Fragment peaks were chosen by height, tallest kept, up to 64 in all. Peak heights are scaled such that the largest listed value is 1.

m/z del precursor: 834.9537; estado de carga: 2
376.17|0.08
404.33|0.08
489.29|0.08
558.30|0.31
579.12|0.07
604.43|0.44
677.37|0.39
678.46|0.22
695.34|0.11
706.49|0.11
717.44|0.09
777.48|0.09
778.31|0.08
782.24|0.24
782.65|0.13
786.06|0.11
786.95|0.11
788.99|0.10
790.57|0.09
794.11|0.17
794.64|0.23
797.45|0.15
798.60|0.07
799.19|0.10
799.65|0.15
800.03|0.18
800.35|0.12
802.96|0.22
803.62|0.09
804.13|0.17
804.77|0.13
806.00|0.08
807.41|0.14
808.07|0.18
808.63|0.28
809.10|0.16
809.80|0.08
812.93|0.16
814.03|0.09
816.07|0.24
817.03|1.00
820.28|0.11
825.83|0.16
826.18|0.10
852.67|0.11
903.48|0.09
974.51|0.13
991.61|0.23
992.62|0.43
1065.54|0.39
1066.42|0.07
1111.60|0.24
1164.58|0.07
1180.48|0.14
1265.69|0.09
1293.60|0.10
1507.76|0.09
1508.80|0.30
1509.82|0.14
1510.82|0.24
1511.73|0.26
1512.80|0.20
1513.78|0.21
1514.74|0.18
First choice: (tmtpro)-ALDLDAAHPQTGR
Posterior probability: 99%
Modified residues: a TMTpro tag on the N-terminus
Calculated monoisotopic mass: 1667.8916 Da
Error: +0.8 ppm
Protein match: Serine protease (KY5_7358c, A0A291QLI5)
Protein's organism: Streptomyces formicae
Explained peaks:
376.17,b1
489.29,b2
558.30,y5
604.43,b3
695.34,y6
717.44,b4
825.83,precursor-H2O++
903.48,b6
974.51,b7
1065.54,y10
1066.42,y10 M+1
1111.60,b8
1180.48,y11
1293.60,y12

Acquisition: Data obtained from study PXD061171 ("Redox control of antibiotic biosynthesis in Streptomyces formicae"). Organism(s): Streptomyces formicae. Recorded for this sample: material: whole-cell biomass; medium: SFM agar; time: 5 days growth. The proteins were cleaved with trypsin. MS instrument: Orbitrap Eclipse | fragmentation: CID. Fragment masses are of low resolution, good to about 0.5 m/z.